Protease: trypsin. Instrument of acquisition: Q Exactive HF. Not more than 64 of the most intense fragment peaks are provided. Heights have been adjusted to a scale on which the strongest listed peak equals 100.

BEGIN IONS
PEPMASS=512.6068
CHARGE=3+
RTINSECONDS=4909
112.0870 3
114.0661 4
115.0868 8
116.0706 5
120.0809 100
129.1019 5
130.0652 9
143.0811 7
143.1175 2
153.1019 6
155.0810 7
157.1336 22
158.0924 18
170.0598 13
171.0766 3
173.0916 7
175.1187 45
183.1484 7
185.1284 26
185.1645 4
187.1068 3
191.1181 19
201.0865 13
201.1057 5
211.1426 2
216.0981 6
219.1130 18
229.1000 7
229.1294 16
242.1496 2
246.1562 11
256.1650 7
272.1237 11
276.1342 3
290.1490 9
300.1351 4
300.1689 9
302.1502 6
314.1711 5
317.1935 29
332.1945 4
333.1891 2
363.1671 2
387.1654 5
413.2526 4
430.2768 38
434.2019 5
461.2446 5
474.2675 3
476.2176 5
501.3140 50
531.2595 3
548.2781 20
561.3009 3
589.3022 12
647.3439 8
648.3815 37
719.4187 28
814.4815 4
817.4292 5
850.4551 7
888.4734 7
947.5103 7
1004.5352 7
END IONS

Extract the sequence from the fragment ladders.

Converting the precursor at m/z 512.6068 (3+) to neutral mass gives 1534.799 Da.

From the C-terminus, the y series, with water plus one proton (19.018) as its origin:
y1 175.1187: +156.1009 = R
y2 246.1562: +71.0375 = A
y3 317.1935: +71.0373 = A
y4 430.2768: +113.0833 = L/I
y5 501.3140: +71.0372 = A
y6 648.3815: +147.0675 = F
y7 719.4187: +71.0372 = A
y8 850.4551: +131.0364 = M
y9 947.5103: +97.0552 = P
y10 1004.5352: +57.0249 = G
Step from the final y ion to the whole peptide (MH+): 531.27 = an unresolved gap

Reading the b ions from the N-terminus, with a proton (1.007) as the start:
b2 185.1284: +184.1211 = a mass that would fit A + L/I
b3 314.1711: +129.0427 = E
b ion 589.3022: +275.1311 = a mass that would fit F + Q, or K + M(+15.99)

Across the two ladders, b 314.1711 to the complement of y 1004.5352: 218.11 = a mass that would fit A + F

What the steps support is [184.1211 Da]E[218.11 Da]GPMAFALAAR; they leave the rest open. Any L could be I.

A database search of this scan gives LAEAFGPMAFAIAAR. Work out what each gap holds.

184.1211 = LA (calculated 184.121)
218.11 = AF (calculated 218.106)
The whole peptide comes to 1534.797 Da, against 1534.799 measured.

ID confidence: almost certain, 99%
Assigned peaks: {"imm. R-NH3": 112.0870, "int. AA-CO": 115.0868, "imm. F": 120.0809, "int. AA": 143.0811, "int. GP": 155.0810, "a2": 157.1336, "y1-NH3": 158.0924, "int. AE-CO": 173.0916, "y1": 175.1187, "b2": 185.1284, "int. AF-CO": 191.1181, "int. AE": 201.0865, "int. PM-CO": 201.1057, "int. AF": 219.1130, "int. PM": 229.1000, "y2-NH3": 229.1294, "y2": 246.1562, "int. AIA": 256.1650, "int. AEA": 272.1237, "int. AFG": 276.1342, "int. AFA": 290.1490, "int. PMA": 300.1351, "y3-NH3": 300.1689, "int. FGP": 302.1502, "b3": 314.1711, "y3": 317.1935, "int. FAI": 332.1945, "y4-NH3": 413.2526, "y4": 430.2768, "y5": 501.3140, "a6": 561.3009, "b6": 589.3022, "y6": 648.3815, "y7": 719.4187, "y8": 850.4551, "y9": 947.5103, "y10": 1004.5352}